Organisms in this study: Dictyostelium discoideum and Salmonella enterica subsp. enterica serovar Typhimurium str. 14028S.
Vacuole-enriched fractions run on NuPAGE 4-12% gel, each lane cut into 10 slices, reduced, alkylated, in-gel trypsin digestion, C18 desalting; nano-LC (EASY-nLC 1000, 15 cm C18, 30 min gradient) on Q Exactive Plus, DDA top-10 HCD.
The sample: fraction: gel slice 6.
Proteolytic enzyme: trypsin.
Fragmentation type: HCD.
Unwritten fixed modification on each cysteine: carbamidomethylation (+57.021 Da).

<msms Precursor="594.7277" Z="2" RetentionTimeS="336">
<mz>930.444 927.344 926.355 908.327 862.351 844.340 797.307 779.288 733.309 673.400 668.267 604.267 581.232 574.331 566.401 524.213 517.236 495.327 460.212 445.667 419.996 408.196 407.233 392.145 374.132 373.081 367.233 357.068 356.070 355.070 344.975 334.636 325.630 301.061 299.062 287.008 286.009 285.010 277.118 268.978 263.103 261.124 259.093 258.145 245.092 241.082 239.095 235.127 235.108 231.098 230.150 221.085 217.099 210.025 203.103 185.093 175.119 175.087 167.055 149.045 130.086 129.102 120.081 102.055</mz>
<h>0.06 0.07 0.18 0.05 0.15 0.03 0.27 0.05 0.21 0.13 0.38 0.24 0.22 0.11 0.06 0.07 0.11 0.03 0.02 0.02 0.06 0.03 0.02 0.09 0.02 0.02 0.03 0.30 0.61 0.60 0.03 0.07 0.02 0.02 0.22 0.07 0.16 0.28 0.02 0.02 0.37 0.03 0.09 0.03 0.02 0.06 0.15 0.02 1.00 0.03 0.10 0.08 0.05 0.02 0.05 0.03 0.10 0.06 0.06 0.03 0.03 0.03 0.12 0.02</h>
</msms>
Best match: DFEESGSM[Oxidation]DR (confidence 0.99)
Formula: C46H69N13O22S
Calculated monoisotopic mass: 1187.4401 Da
Mass error: +0.6 ppm
Intensity explained: 48%
Protein match: V-type proton ATPase subunit B (vatB, Q76NU1)
Location: 224-233
Organism: Dictyostelium discoideum
Observed mass: 1187.441 Da
Residues whose order the peaks leave open: D1-F2, S7-D9
Fragment assignments: {"175.119": "y1", "524.213": "y4", "581.232": "y5", "668.267": "y6", "334.636": "y6^2", "797.307": "y7", "926.355": "y8", "263.103": "b2", "392.145": "b3", "460.212": "y4-CH4SO", "517.236": "y5-CH4SO", "604.267": "y6-CH4SO", "325.630": "y6-H2O^2", "733.309": "y7-CH4SO", "779.288": "y7-H2O", "862.351": "y8-CH4SO", "245.092": "b2-H2O", "374.132": "b3-H2O", "235.108": "a2", "102.055": "imm. E", "120.081": "imm. F"}